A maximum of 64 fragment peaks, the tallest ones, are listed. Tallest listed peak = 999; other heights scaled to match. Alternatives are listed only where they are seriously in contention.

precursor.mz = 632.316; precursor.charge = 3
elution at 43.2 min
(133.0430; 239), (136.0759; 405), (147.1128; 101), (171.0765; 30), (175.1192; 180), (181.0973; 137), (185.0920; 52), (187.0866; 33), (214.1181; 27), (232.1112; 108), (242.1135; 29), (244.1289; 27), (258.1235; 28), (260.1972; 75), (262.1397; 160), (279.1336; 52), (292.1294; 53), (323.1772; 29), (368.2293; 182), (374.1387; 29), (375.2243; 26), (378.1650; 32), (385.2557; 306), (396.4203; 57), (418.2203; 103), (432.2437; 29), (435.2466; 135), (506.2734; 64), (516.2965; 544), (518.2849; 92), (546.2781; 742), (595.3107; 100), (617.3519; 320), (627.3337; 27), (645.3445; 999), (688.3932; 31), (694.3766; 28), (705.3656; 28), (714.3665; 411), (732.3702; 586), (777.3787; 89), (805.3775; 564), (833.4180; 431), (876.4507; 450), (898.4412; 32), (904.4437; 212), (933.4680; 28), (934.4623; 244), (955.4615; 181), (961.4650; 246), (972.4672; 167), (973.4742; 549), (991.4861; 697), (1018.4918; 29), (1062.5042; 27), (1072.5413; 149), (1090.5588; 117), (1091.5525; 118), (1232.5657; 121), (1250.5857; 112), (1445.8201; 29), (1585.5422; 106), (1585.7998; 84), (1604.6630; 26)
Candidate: RFNQVC[+57.0215]VGTTSEMPLR
Certainty: 0.99
Alternatives: none in contention
Observed mass: 1893.926 Da
Order taken from the database: R1-N3, P14-L15
Peak identities:
- y1 +R, 175.1192
- y3 +PL, 385.2557
- y4 +M, 516.2965
- y6 +SE, 732.3702
- y7 +T, 833.4180
- y8 +T, 934.4623
- y9 +G, 991.4861
- y10 +V, 1090.5588
- b3 +RFN, 418.2203
- b4 +Q, 546.2781
- b5 +V, 645.3445
- b5^2+, 323.1772
- b6 +C[+57.0215], 805.3775
- b7 +V, 904.4437
- b8 +G, 961.4650
- b9 +T, 1062.5042
- b11 +TS, 1250.5857
- y3-17, 368.2293
- y6-18, 714.3665
- y9-18, 973.4742
- y10-18, 1072.5413
- b5-18, 627.3337
- a4, 518.2849
- a5, 617.3519
- a6, 777.3787
- a7, 876.4507
- a8, 933.4680
- Imm-C(cam), 133.0430
- y10 iso1, 1091.5525
Looks chimeric with: YQDYVYGDLK (2+), giving y1 147.1128, y2 260.1972, b2 292.1294, y3 375.2243, y4 432.2437, y5 595.3107, y6 694.3766, y8 972.4672

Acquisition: Sampled organism(s): Schistosoma mansoni. Recorded for this sample: material: esophageal fragment; time: adult, 45 days after mouse infection. Protease used: trypsin.